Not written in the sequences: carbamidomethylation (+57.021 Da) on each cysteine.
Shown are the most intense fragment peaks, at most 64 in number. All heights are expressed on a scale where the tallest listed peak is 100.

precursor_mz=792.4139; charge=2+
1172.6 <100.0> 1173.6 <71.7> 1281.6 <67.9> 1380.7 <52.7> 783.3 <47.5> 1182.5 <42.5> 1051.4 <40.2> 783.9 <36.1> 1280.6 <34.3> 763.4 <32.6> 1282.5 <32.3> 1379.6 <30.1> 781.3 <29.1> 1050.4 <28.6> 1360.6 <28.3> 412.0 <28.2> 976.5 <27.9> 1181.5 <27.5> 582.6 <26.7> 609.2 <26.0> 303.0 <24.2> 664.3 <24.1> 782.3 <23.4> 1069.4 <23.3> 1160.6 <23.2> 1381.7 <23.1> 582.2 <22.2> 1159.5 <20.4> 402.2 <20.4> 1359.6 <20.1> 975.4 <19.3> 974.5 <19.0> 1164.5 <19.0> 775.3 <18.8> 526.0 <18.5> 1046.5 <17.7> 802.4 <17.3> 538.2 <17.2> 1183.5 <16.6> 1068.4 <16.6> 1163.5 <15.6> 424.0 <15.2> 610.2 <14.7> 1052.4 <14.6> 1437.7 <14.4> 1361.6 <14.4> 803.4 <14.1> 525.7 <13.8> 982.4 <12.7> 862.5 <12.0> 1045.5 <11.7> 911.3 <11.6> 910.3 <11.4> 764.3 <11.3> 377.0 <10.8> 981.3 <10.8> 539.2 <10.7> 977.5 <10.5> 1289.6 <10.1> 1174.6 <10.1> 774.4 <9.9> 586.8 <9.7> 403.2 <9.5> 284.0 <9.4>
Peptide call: PADQPVNVVSTVTEK (confidence 99%)
Mods: none
Formula: C68H114N18O25
Theoretical neutral mass: 1582.8203 Da
Mass error: -4.4 ppm
Matched intensity: 28%
Measured neutral mass: 1582.813 Da
Order not shown by the fragments: P1-D3, S10-V12, T13-E14
What each peak is: b_3 = 284.0; y_3 = 377.0; b_4 = 412.0; y_10(2+) = 538.2; y_11(2+) = 586.8; y_6 = 664.3; y_7 = 763.4; y_7 iso1 = 764.3; prec-H2O(2+) = 783.3; y_8 = 862.5; y_9 = 976.5; y_9 iso1 = 977.5; y_11 = 1172.6; y_11 iso1 = 1173.6; b_14 = 1437.7

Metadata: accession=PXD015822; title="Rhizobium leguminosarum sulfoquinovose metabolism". Species sampled: Rhizobium cf. leguminosarum. Whole-cell lysates in SDS buffer, acetone precipitation, urea/thiourea resuspension, TCEP reduction, chloroacetamide alkylation, overnight trypsin digestion, C18 StageTip cleanup; label-free DDA on LTQ Orbitrap Elite. Peptides were produced with trypsin as the protease. The mass spectrometer used was LTQ Orbitrap Elite, with CID as the fragmentation method. MS2 resolution: low (0.5 m/z tolerance).